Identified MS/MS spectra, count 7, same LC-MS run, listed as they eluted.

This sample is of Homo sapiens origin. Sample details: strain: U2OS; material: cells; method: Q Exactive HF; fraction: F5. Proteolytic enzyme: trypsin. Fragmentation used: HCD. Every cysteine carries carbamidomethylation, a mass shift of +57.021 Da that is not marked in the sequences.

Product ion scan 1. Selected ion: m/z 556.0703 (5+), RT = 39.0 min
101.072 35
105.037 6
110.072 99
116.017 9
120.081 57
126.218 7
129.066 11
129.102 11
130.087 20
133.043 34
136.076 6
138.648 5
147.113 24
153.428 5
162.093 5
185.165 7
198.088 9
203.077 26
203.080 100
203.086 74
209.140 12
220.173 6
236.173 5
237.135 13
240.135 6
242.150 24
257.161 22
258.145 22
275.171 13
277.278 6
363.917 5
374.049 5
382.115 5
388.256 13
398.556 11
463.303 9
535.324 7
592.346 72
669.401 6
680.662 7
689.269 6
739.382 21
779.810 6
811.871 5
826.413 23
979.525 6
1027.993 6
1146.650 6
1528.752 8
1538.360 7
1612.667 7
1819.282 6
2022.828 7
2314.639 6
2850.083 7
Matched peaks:
ion	m/z
y1	147.113
y2	275.171
y3	388.256
y4	535.324
y5	592.346
y6	739.382
y7	826.413
b2	237.135
b4	463.303
y1-H2O	129.102
y1-NH3	130.087
y2-H2O	257.161
y2-NH3	258.145
a2	209.140
internal-IQ	242.150
immonium Q	101.072
immonium H	110.072
immonium F	120.081
immonium C(cam)	133.043
Peptide: HVLIHTGERPFQCSQCSM(+15.99)GFIQK
Estimated confidence: 90%
Precursor mass error: +3.9 ppm
Share of listed intensity explained: 56%
From protein: Zinc finger protein 281 (ZNF281, Q9Y2X9)

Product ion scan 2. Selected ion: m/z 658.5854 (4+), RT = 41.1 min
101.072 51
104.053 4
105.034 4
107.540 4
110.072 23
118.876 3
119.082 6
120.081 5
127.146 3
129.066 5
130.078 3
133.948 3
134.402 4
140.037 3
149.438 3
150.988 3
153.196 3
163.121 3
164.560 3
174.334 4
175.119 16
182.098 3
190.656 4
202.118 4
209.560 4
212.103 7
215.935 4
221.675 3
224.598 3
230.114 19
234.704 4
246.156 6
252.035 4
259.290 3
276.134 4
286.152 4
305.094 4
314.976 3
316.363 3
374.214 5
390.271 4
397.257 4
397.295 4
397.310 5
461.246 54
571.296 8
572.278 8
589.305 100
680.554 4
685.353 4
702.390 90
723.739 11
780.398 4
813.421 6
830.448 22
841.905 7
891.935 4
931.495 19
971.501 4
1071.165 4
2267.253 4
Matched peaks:
ion	m/z
y1	175.119
y2	246.156
y3	374.214
y4	461.246
y5	589.305
y6	702.390
y7	830.448
y8	931.495
b2	276.134
b7	813.421
b12++	685.353
y5-H2O	571.296
y5-NH3	572.278
y5-H2O++	286.152
b15-NH3++	841.905
b16-H2O++	891.935
a1	101.072
internal-QT-CO	202.118
internal-QT-H2O	212.103
internal-QT	230.114
immonium M	104.053
immonium H	110.072
immonium F	120.081
Peptide: QFTSHLVTRPSDMAQTQLQSQAR selected as M+1
Estimated confidence: 90%
Share of listed intensity explained: 76%
From protein: Chromodomain-helicase-DNA-binding protein 9 (CHD9, Q3L8U1)

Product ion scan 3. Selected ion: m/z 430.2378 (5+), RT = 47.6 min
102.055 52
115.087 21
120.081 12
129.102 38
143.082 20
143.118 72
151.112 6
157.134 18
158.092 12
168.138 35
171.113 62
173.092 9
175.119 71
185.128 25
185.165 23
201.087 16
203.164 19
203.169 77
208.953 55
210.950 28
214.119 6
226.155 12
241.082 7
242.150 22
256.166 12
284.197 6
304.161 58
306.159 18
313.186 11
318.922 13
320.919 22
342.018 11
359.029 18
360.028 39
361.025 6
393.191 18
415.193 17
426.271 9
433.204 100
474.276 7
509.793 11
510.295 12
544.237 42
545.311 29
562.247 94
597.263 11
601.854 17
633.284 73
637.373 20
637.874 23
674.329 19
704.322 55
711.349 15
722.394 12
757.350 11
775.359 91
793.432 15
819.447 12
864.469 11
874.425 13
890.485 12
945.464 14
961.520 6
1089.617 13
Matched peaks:
ion	m/z
y1	175.119
y2	304.161
y3	433.204
y4	562.247
y5	633.284
y6	704.322
y7	775.359
y8	874.425
y9	945.464
b2	226.155
b10++	474.276
b11++	509.793
b12	1089.617
b12++	545.311
b13++	601.854
b14++	637.373
y1-NH3	158.092
y3-H2O	415.193
y4-H2O	544.237
y7-H2O	757.350
internal-AA-CO	115.087
internal-AA	143.082
internal-AV-CO	143.118
internal-AI-CO	157.134
internal-AV	171.113
internal-AE-CO	173.092
internal-AI	185.128
internal-AE	201.087
internal-AAA	214.119
internal-AVA	242.150
internal-AAI	256.166
internal-IAV	284.197
internal-AVAA	313.186
immonium E	102.055
b11++ isotope	510.295
b14++ isotope	637.874
Peptide: KPPARPSAAAAAIAVAAAEEER
Estimated confidence: 99%
Precursor mass error: +1.5 ppm
Share of listed intensity explained: 67%
From protein: U3 small nucleolar RNA-associated protein 18 homolog (UTP18, Q9Y5J1)

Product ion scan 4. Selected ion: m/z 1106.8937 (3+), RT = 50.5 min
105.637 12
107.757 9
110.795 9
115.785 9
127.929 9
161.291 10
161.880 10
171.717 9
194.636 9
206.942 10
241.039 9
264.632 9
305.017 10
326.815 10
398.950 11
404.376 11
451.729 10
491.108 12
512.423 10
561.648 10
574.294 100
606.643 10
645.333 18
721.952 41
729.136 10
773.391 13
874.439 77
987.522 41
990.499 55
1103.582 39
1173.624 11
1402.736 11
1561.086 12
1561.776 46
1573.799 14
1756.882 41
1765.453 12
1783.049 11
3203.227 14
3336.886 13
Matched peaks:
ion	m/z
y5	574.294
y6	645.333
y7	773.391
y8	874.439
y9	987.522
y11	1173.624
y17	1756.882
b9	990.499
b10	1103.582
b14	1561.776
Peptide: LPNHDTNVVIQQAMPSPQSSSVITQAPSTNR selected as M+1
Estimated confidence: 90%
Share of listed intensity explained: 56%
From protein: Cyclic AMP-responsive element-binding protein 5 (CREB5, Q02930)

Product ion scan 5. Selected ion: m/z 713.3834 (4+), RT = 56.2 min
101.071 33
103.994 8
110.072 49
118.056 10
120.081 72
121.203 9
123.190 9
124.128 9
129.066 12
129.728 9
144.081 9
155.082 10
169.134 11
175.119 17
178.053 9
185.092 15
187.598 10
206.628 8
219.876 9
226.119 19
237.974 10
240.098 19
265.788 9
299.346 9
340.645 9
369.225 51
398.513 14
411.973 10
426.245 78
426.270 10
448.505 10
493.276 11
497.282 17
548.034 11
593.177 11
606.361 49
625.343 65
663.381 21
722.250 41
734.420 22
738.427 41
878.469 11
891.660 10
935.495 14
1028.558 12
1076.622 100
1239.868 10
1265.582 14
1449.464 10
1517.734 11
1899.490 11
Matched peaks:
ion	m/z
y1	175.119
y3	369.225
y4	426.245
y5	497.282
y6	625.343
y7	738.427
y11	1076.622
b4	493.276
b5	606.361
b6	663.381
b7	734.420
b9	878.469
b10	935.495
internal-GA	129.066
internal-GP	155.082
internal-PGA	226.119
internal-ALLQ	426.270
immonium Q	101.071
immonium H	110.072
Peptide: HELLLGAGSGPGAGQQQATPGALLQAGPPR selected as M+1
Estimated confidence: 85%
Other possibilities: another sequence or form, 15%
Share of listed intensity explained: 59%
From protein: U5 small nuclear ribonucleoprotein 40 kDa protein (SNRNP40, Q96DI7)

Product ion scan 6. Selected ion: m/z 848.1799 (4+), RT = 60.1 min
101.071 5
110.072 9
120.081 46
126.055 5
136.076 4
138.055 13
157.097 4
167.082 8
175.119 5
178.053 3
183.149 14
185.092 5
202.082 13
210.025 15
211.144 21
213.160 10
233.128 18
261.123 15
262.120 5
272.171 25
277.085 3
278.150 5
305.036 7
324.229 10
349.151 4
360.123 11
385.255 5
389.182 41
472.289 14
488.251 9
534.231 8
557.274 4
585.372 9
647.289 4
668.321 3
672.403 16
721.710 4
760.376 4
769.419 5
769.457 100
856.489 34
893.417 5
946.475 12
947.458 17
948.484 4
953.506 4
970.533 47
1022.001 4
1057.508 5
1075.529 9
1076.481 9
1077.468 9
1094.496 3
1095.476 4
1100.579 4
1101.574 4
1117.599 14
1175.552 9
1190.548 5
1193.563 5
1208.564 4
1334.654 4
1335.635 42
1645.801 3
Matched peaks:
ion	m/z
y1	175.119
y2	272.171
y3	385.255
y4	472.289
y5	585.372
y6	672.403
y7	769.457
y8	856.489
y9	970.533
y10	1117.599
b2	211.144
b3	324.229
b17++	948.484
b18++	1022.001
y9-NH3	953.506
y10-NH3	1100.579
a2	183.149
internal-SP-CO	157.097
internal-SP-H2O	167.082
internal-SP	185.092
internal-NS	202.082
internal-FN	262.120
internal-M(+15.99)E	277.085
internal-FNS	349.151
immonium Q	101.071
immonium H	110.072
immonium F	120.081
y10-NH3 isotope	1101.574
Peptide: IPLPPHLCRPMPAQDTAM(+15.99)ETFNSPSLSLPR
Estimated confidence: 85%
Other possibilities: IPLPPHLCRPM(+15.99)PAQDTAMETFNSPSLSLPR, 5%
Precursor mass error: +5.1 ppm
Share of listed intensity explained: 56%
From protein: Prickle planar cell polarity protein 3 (PRICKLE3, O43900)

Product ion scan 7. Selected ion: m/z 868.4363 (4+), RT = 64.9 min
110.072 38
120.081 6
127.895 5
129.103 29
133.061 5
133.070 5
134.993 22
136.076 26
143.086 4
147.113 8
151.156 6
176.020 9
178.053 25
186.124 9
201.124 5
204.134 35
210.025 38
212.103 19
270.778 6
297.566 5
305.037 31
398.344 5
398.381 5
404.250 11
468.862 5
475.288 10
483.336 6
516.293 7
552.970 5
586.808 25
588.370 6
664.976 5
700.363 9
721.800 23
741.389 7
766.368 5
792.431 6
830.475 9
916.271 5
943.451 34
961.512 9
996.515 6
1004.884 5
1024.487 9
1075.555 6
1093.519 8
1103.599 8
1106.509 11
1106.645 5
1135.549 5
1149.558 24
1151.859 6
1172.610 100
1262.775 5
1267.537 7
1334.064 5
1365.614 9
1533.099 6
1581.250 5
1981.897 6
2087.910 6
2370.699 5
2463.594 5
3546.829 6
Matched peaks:
ion	m/z
y1	147.113
y2	204.134
y4	404.250
y5	475.288
y6	588.370
y8	830.475
y9	961.512
y10	1075.555
y11	1172.610
y11++	586.808
y18++	996.515
b6	741.389
b8	943.451
b9	1106.509
b11	1365.614
b17++	1024.487
b19++	1149.558
y1-H2O	129.103
y2-H2O	186.124
a2	201.124
internal-PN	212.103
immonium H	110.072
immonium Y	136.076
Peptide: VERENLSDYCVLGQRPMHLPNMNQLASLGK selected as M+1
Estimated confidence: 90%
Share of listed intensity explained: 56%
From protein: DNA-binding protein SATB2 (SATB2, Q9UPW6)